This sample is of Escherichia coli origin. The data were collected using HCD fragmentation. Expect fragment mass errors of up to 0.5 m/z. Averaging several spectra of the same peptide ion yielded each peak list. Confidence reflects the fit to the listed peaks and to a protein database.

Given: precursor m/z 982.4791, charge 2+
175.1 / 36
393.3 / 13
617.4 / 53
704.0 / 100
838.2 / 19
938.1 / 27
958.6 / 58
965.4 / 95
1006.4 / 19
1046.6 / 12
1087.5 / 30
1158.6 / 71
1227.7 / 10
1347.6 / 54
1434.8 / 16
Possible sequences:
#1 AELDEYREELVSHFAR (0.90)
Modified residues: none
Theoretical neutral mass: 1962.9436 Da
Source protein: Z-ring associated protein G (zapG, P0ADW3)
Location: 43-58
Protein's organism: Escherichia coli
What each peak is:
  704.0 y11++
  958.6 y8+
  1347.6 b11+
  617.4 y5+
  175.1 y1+
  1087.5 y9+
  938.1 y15-H2O++
  1006.4 b8+
  1434.8 b12+
  393.3 y3+